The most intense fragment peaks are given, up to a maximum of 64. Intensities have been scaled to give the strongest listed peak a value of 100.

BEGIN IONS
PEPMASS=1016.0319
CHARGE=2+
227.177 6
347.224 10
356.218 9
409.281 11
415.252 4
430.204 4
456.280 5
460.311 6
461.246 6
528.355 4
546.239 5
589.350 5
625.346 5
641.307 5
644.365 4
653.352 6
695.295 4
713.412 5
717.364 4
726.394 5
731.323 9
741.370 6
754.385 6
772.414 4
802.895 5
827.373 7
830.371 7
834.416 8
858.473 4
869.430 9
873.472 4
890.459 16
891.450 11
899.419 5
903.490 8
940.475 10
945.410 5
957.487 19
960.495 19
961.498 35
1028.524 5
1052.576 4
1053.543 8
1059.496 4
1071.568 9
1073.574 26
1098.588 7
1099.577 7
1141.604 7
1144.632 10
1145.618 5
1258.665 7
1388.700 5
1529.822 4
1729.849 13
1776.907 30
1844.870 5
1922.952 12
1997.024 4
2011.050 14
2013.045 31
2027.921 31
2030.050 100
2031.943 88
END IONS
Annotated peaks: b2 at 227.177 | y3 at 347.224 | b4-H2O at 409.281 | y4 at 460.311 | y5 at 589.350 | b6-H2O at 625.346 | b7-H2O at 754.385 | b7 at 772.414 | y15^2+ at 802.895 | b8-NH3 at 869.430 | y8 at 890.459 | b9-NH3 at 940.475 | b9 at 957.487 | y9 at 961.498 | b10-H2O at 1052.576 | b10-NH3 at 1053.543 | b11 at 1141.604 | y11 at 1145.618 | y13 at 1388.700
Interpretation: LISLTDENALAGN[+0.9840]EELTVK (confidence 80%); else LISLTDENALAGNEELTVK as its M+1 isotope (confidence 10%)
From protein: Endoplasmin (Hsp90b1, P08113)
Taxon: Mus musculus
Precursor neutral mass: 2030.049 Da

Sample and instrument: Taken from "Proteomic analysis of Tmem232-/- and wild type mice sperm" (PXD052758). The sample is from Mus musculus. Sample conditions: material: sperm from caudal epididymis; time: 8 weeks old; multiplexed genotypes: Tmem232 knockout and wild type. Peptides were produced with trypsin as the protease. The spectra were recorded on timsTOF Pro. These are deconvoluted peaks, so an ion of higher charge, the precursor included, can appear at its 1+ m/z.